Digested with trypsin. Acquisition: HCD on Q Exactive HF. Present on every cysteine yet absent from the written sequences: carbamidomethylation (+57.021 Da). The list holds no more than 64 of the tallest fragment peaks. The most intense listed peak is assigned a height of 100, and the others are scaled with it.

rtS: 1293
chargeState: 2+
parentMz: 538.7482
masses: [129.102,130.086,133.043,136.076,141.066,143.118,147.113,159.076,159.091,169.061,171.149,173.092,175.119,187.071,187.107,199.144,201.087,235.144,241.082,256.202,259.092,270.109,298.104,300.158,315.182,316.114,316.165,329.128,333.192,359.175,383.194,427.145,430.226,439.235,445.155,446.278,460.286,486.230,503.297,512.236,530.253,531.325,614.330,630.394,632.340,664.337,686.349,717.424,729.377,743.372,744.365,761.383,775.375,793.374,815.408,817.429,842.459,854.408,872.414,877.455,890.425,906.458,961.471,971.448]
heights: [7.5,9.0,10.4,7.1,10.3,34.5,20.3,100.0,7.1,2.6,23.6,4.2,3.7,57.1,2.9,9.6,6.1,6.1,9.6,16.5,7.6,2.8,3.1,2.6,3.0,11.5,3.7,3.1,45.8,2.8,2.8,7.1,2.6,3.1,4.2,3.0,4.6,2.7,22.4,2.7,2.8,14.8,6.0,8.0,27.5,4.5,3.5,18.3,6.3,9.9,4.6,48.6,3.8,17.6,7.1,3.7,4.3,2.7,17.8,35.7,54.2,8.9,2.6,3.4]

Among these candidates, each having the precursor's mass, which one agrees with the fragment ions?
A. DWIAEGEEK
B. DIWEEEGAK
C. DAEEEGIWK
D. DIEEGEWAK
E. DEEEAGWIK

C; DAEEEGIWK.

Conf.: firm
Assignments: {"y1": 147.113, "y2": 333.192, "y3": 446.278, "y4": 503.297, "y5": 632.340, "y6": 761.383, "y7": 890.425, "y8": 961.471, "b2": 187.071, "b3": 316.114, "b4": 445.155, "y1-H2O": 129.102, "y1-NH3": 130.086, "y2-H2O": 315.182, "y2-NH3": 316.165, "y5-H2O": 614.330, "y6-H2O": 743.372, "y7-H2O": 872.414, "b2-H2O": 169.061, "b3-H2O": 298.104, "b4-H2O": 427.145, "a2": 159.076, "int(AE-CO)": 173.092, "int(AE)": 201.087, "int(EE-H2O)": 241.082, "int(EE)": 259.092, "int(EGI)": 300.158, "W immonium": 159.091}
Another precursor seems to contribute: VVCSVATALR (2+), giving y1 175.119, b2 199.144, b3 359.175, y4 460.286, y5 531.325, y6 630.394, y7 717.424, y8 877.455